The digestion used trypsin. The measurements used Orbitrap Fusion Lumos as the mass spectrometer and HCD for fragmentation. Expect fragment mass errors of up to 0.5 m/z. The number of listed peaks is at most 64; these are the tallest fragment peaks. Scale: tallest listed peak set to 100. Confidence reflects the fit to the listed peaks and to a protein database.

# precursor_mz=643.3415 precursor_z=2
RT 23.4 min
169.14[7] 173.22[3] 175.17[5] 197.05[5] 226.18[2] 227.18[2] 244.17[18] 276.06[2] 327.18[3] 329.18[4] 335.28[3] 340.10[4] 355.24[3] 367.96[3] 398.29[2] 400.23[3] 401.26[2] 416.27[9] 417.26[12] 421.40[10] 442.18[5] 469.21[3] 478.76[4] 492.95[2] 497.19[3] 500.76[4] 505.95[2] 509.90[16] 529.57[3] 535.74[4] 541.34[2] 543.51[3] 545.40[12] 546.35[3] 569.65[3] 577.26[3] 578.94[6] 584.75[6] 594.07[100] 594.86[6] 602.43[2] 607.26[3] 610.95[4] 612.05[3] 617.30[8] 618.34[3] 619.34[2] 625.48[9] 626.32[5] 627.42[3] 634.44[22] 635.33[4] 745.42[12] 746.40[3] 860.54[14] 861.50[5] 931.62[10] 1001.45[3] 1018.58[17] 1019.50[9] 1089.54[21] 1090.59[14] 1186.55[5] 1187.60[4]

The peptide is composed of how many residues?
Number of residues: 12.

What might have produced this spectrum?
  VPASADKAEIER - high

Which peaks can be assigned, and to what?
{"a2": 169.14, "y1": 175.17, "b2": 197.05, "a4": 327.18, "b4": 355.24, "a5": 398.29, "y3-NH3": 400.23, "y3": 417.26, "y9^2": 509.90, "b6": 541.34, "y10^2": 545.40, "y11^2": 594.07, "y5": 617.30, "y5 13C": 618.34, "parent-H2O^2": 634.44, "y6": 745.42, "y6 13C": 746.40, "y7": 860.54, "y7 13C": 861.50, "y8": 931.62, "y9-NH3": 1001.45, "y9": 1018.58, "y9 13C": 1019.50, "y10": 1089.54, "y10 13C": 1090.59, "y11": 1186.55, "y11 13C": 1187.60}

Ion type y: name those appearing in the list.
y1, y3, y5, y6, y7, y8, y9, y10 and y11.